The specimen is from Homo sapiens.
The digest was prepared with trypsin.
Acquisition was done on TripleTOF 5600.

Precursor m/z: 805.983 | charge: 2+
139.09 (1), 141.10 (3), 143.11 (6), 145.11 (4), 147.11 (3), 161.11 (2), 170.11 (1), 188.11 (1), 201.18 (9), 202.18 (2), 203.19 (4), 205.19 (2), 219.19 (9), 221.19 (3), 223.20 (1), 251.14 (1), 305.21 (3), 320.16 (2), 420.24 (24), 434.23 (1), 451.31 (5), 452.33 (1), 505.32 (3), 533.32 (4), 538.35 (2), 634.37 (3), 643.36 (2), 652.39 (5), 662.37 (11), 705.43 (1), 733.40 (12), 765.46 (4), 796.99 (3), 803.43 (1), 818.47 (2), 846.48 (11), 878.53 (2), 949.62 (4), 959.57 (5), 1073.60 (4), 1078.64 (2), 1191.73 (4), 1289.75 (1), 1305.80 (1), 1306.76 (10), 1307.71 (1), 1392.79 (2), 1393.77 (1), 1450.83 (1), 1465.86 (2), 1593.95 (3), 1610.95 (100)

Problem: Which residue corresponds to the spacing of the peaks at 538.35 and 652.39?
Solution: The gap equals 114.04 and corresponds to asparagine (N), which has a residue mass of 114.04.

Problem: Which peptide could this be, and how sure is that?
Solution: [+304.2054]-DLEALLNSK[+304.2054]
Certainty: 0.99
Other contenders: -

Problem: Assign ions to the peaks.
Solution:
| m/z | ion |
|---|---|
| 451.31 | y1 +K[+304.2054] |
| 538.35 | y2 +S |
| 652.39 | y3 +N |
| 949.62 | y6 +ALL |
| 1078.64 | y7 +E |
| 1191.73 | y8 +L |
| 420.24 | b1 +[+304.2054]-D |
| 533.32 | b2 +L |
| 662.37 | b3 +E |
| 733.40 | b4 +A |
| 846.48 | b5 +L |
| 959.57 | b6 +L |
| 1073.60 | b7 +N |
| 505.32 | a2 |
| 634.37 | a3 |
| 796.99 | parent-H2O++ |
| 1610.95 | parent |
| 305.21 | whole tag |